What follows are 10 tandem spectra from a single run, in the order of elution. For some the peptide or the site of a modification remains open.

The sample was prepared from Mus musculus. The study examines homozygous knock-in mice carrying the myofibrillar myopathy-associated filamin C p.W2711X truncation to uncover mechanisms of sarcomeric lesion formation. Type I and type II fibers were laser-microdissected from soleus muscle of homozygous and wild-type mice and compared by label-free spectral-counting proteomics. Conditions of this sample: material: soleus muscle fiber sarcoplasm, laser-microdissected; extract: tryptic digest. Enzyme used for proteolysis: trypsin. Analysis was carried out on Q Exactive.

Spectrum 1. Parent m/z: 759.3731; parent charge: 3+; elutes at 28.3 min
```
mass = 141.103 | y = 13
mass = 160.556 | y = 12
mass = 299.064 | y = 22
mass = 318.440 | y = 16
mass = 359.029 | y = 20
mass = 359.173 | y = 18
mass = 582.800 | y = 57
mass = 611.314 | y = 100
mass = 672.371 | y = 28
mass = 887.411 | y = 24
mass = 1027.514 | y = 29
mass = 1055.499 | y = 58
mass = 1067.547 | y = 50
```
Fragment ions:
672.371  y(5)
1027.514  y(8)
611.314  y(10)++
887.411  b(8)
1055.499  b(10)
Top candidate: KEENEVSAPAPPPEEPNK(cam)EK (prob. 20%) or KEENEVSAPAPPPEEPNKE(cam)K (prob. 15%) or something unlisted (prob. 65%)
Localization is not certain.

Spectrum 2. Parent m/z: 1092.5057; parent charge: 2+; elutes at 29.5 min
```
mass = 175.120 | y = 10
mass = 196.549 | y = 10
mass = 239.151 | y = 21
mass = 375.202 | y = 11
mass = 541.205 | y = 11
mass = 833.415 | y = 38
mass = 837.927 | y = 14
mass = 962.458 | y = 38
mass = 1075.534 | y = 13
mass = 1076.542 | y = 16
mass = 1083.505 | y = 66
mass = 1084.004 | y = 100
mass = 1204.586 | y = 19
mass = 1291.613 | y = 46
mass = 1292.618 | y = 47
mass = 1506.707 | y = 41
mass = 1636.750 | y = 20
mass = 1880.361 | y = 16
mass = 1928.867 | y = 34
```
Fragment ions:
175.120  y(1)
375.202  y(3)
833.415  y(7)
962.458  y(8)
1075.534  y(9)
1204.586  y(10)
1291.613  y(11)
1506.707  y(13)
239.151  b(2)-H2O
1083.505  prec-H2O++
1084.004  prec-NH3++
1076.542  y(9) M+1
1292.618  y(11) M+1
Top candidate: QKYEESQSELESSQK(fo)EAR (prob. 35%) or something unlisted (prob. 65%)

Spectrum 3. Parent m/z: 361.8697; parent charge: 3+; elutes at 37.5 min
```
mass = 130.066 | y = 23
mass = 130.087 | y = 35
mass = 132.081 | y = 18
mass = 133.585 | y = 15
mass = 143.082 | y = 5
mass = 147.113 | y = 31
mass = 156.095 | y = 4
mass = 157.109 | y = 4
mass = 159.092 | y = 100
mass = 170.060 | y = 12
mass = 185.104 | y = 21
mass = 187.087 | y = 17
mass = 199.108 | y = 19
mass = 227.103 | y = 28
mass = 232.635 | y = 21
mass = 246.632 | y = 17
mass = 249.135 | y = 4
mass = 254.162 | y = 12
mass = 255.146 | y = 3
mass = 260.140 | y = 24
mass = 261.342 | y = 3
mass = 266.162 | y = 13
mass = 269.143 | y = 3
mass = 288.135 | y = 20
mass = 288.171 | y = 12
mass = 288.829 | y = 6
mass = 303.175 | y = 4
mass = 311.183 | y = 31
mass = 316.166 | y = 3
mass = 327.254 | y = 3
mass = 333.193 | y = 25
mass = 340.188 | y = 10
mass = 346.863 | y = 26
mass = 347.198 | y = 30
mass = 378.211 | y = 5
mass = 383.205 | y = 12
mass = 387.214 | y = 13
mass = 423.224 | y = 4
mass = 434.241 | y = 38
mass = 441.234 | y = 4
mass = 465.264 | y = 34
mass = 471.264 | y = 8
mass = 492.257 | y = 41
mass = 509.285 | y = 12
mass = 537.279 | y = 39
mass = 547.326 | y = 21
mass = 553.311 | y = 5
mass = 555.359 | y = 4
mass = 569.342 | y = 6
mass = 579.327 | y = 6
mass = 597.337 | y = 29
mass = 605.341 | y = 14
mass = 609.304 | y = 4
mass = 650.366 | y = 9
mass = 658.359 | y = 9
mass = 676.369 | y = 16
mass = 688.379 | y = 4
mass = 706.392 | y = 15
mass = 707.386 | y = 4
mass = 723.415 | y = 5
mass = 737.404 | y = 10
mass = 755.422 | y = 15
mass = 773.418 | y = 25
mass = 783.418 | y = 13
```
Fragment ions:
147.113  y(1)
547.326  y(5)
676.369  y(6)
773.418  y(7)
387.214  y(7)++
311.183  b(3)
156.095  b(3)++
537.279  b(5)
269.143  b(5)++
130.087  y(1)-NH3
658.359  y(6)-H2O
378.211  y(7)-H2O++
260.140  b(5)-H2O++
509.285  a(5)
Top candidate: GRPPT(fo)FPGVK (prob. 30%) or something unlisted (prob. 70%)

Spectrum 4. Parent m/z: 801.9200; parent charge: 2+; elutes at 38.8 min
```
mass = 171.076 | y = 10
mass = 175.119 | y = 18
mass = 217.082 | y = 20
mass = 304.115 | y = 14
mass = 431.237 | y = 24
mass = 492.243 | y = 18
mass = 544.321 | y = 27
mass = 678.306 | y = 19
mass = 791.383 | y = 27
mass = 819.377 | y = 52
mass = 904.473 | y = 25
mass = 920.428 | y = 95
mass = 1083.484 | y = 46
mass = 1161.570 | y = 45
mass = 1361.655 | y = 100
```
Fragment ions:
175.119  y(1)
492.243  y(4)
678.306  y(5)
791.383  y(6)
904.473  y(7)
1161.570  y(9)
1361.655  y(11)
217.082  internal SE
Top candidate: KLAEQELIE(cam)TSER (prob. 70%) or something unlisted (prob. 30%)

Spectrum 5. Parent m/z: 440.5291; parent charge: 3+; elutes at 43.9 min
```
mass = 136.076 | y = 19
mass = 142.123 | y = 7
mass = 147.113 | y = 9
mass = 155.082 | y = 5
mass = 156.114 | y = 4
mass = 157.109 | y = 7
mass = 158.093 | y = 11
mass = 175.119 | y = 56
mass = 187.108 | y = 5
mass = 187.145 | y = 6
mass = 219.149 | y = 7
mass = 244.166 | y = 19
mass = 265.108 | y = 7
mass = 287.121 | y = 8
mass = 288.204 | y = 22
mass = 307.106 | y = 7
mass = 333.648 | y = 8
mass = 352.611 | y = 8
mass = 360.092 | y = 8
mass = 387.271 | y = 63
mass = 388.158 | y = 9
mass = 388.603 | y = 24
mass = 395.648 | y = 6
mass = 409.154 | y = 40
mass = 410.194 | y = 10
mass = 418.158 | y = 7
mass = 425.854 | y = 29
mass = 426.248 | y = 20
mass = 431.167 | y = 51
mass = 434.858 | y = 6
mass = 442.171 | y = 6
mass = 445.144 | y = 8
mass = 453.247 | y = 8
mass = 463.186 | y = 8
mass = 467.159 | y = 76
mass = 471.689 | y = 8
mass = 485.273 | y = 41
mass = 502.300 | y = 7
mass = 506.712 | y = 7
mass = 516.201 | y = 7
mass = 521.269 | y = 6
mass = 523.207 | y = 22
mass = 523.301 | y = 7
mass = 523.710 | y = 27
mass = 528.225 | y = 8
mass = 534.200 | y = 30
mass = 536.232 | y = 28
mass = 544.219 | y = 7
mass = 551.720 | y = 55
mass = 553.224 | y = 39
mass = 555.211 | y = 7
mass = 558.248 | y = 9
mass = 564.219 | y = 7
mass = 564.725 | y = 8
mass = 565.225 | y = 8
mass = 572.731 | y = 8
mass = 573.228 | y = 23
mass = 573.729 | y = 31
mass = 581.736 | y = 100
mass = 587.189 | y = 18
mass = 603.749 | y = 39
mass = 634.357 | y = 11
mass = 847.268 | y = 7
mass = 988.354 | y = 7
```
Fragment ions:
175.119  y(1)
288.204  y(2)
387.271  y(3)
471.689  y(8)++
553.224  y(9)++
603.749  y(10)++
157.109  y(1)-H2O
158.093  y(1)-NH3
544.219  y(9)-H2O++
187.145  a(2)
434.858  prec-NH3+++
136.076  imm Y
Top candidate: ITYGQC(cam)GDVLR with a calcium ion in place of two protons (+37.947 Da) (unlocalised) (prob. 90%)

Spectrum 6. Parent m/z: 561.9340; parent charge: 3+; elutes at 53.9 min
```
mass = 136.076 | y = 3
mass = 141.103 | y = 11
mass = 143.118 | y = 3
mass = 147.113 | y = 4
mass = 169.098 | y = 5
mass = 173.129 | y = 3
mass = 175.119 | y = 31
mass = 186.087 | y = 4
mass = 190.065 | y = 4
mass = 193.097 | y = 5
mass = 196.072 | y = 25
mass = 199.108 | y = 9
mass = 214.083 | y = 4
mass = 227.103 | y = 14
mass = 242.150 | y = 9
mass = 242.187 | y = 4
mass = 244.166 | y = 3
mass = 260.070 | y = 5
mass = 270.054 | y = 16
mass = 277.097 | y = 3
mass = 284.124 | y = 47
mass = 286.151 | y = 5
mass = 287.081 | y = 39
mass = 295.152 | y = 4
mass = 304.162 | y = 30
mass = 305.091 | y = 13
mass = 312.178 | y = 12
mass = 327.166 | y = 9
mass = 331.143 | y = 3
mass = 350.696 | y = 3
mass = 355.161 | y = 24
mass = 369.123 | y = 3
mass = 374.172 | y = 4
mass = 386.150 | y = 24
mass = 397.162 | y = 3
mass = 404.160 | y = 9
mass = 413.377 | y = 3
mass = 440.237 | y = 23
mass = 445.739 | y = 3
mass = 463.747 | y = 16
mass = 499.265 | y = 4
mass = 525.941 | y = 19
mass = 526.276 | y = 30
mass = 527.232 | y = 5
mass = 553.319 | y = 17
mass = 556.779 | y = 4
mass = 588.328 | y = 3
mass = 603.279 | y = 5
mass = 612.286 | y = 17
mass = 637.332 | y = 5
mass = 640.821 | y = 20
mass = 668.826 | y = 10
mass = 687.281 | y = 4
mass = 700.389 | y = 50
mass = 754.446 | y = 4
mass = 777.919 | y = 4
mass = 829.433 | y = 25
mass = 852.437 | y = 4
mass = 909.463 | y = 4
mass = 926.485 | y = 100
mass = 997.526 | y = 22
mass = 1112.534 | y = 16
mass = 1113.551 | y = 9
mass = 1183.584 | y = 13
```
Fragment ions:
175.119  y(1)
312.178  y(2)
440.237  y(3)
553.319  y(4)
700.389  y(5)
350.696  y(5)++
829.433  y(6)
926.485  y(7)
463.747  y(7)++
997.526  y(8)
499.265  y(8)++
556.779  y(9)++
1183.584  y(10)
640.821  y(11)++
305.091  b(2)
404.160  b(3)
687.281  b(6)
295.152  y(2)-NH3
909.463  y(7)-NH3
287.081  b(2)-H2O
386.150  b(3)-H2O
190.065  a(1)
277.097  a(2)
141.103  internal PA-CO
169.098  internal PA
199.108  internal PE-CO
227.103  internal PE
242.150  internal IQ
284.124  internal PAD
355.161  internal PADA
374.172  internal PEF
526.276  internal FIQH
Top candidate: (cam)-C(cam)SVPADAPEFIQHR (prob. 75%) or something unlisted (prob. 25%)

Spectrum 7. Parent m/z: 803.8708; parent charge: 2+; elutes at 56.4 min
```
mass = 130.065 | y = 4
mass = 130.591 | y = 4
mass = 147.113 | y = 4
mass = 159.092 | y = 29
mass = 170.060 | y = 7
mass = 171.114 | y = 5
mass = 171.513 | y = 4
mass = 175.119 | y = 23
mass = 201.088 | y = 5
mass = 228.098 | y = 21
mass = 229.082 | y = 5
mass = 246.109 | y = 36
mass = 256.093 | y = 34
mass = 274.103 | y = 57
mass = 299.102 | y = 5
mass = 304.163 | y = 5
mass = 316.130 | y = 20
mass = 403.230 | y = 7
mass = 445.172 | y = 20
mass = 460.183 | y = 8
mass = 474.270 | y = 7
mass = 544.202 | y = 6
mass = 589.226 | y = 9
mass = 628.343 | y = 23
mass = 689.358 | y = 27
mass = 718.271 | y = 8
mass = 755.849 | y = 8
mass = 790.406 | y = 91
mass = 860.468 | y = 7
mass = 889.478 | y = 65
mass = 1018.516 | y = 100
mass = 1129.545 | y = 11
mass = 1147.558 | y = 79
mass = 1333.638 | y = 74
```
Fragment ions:
175.119  y(1)
304.163  y(2)
403.230  y(3)
474.270  y(4)
689.358  y(6)
790.406  y(7)
889.478  y(8)
1018.516  y(9)
1147.558  y(10)
1333.638  y(11)
274.103  b(2)
460.183  b(3)
589.226  b(4)
718.271  b(5)
1129.545  y(10)-H2O
256.093  b(2)-H2O
246.109  a(2)
171.114  internal AV
316.130  internal EW
445.172  internal EWE
159.092  imm W
Top candidate: (cam)-SEWEEVTNTAVER (prob. 65%) or SE(cam)WEEVTNTAVER (prob. 5%) or something unlisted (prob. 30%)
Localization is not certain.

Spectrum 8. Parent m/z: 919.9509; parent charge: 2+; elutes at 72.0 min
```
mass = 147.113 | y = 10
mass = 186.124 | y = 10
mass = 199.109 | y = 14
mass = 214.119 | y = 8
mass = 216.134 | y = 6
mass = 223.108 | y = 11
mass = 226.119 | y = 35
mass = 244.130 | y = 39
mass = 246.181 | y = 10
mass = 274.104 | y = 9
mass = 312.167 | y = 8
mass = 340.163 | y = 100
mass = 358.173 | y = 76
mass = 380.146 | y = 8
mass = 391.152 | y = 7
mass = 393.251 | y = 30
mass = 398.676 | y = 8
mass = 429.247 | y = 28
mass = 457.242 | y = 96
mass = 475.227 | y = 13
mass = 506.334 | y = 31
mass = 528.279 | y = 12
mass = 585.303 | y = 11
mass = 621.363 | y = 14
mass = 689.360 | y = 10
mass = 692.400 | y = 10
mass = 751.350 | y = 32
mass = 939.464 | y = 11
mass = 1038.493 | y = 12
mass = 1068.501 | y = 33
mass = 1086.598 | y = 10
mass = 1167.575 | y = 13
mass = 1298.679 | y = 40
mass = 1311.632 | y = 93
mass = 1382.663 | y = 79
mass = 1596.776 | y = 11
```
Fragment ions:
147.113  y(1)
246.181  y(2)
393.251  y(3)
506.334  y(4)
621.363  y(5)
692.400  y(6)
939.464  y(8)
1068.501  y(9)
1167.575  y(10)
1311.632  y(12)
1382.663  y(13)
244.130  b(2)
358.173  b(3)
457.242  b(4)
528.279  b(5)
585.303  b(6)
226.119  b(2)-H2O
340.163  b(3)-H2O
216.134  a(2)
429.247  a(4)
186.124  internal NV-CO
214.119  internal NV
274.104  internal SAD
Top candidate: (cam)-VSNVAGSVEC(cam)SADLFVK (prob. 75%) or something unlisted (prob. 25%)

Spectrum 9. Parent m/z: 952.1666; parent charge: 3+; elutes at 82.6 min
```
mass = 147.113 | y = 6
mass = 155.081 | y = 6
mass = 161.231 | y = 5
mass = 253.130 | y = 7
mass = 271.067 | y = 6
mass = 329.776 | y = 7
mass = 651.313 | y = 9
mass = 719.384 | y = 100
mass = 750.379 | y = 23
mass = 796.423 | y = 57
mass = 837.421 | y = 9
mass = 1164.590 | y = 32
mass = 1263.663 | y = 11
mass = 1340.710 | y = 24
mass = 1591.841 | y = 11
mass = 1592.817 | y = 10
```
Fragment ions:
147.113  y(1)
1340.710  y(13)
719.384  y(14)++
1591.841  y(16)
796.423  y(16)++
651.313  b(5)
750.379  b(6)
837.421  b(7)
1164.590  b(10)
1263.663  b(11)
155.081  internal PG
Top candidate: EEHVK(fo)VSVLDVPGPPGPIEISNVSAEK (prob. 30%) or (fo)-EEHVKVSVLDVPGPPGPIEISNVSAEK (prob. 10%) or something unlisted (prob. 60%)
Localization is not certain.

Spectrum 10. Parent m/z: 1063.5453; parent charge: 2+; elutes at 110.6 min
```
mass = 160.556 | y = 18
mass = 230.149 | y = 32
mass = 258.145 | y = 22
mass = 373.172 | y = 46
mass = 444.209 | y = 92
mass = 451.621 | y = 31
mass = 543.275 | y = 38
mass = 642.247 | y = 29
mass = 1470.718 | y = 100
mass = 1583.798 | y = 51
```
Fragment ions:
1470.718  y(12)
1583.798  y(13)
258.145  b(2)
373.172  b(3)
444.209  b(4)
543.275  b(5)
230.149  a(2)
Top candidate: (cam)-SLDAVITNLTQGEEYLFR (prob. 40%) or something unlisted (prob. 60%)